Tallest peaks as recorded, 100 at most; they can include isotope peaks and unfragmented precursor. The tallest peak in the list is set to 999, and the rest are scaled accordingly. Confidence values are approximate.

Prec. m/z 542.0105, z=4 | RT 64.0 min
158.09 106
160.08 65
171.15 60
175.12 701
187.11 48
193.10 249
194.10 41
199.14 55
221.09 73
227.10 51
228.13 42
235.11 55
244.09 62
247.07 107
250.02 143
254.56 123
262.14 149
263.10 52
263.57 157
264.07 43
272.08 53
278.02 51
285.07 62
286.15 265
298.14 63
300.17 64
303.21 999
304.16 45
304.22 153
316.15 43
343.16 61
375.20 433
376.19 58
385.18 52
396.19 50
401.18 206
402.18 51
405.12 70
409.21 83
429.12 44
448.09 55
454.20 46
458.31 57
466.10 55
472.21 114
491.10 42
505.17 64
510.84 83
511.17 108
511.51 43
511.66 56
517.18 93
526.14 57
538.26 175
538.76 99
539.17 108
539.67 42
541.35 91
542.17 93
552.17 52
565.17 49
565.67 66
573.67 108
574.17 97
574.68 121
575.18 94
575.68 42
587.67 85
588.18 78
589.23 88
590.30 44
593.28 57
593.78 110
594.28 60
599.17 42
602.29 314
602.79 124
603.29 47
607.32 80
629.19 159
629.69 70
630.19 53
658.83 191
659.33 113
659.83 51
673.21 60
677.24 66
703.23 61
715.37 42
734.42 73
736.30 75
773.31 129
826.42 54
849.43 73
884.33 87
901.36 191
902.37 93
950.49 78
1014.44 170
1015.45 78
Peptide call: MDVQDFLIQGEGREEDKR [high]
Monoisotopic mass: 2164.0219 Da | Bond coverage: 8 of 17 | Taxon: Nitrospira moscoviensis | Observed mass: 2164.013 Da
Peak identities: 175.12: y1 +R, 303.21: y2 +K, 538.26: y9(2+), 602.29: y10(2+) +Q, 658.83: y11(2+) +I, 715.37: y12(2+) +L, 247.07: b2 +MD, 589.23: b5 +VQD, 736.30: b6 +F, 158.09: y1-NH3, 593.28: y10-H2O(2+), 593.78: y10-NH3(2+), 244.09: int(GEG), 343.16: int(DVQ), 472.21: int(EGRE), 304.22: y2+i, 538.76: y9(2+)+i, 594.28: y10-NH3(2+)+i, 602.79: y10(2+)+i, 603.29: y10(2+)+2i, 659.33: y11(2+)+i, 659.83: y11(2+)+2i

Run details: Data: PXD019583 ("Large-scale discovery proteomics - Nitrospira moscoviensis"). This sample is of Nitrospira moscoviensis origin. The sample: run type: fraction series; strain: M-1; genome: NZ_CP011801.1; material: cells; medium: NOB mineral salts medium with nitrite; setting: membrane bioreactor, steady state; extract: soluble protein fraction, high pH reversed-phase fractionated; fraction: high pH fraction 4. The proteins underwent trypsin digestion. The peptides were measured on Q Exactive.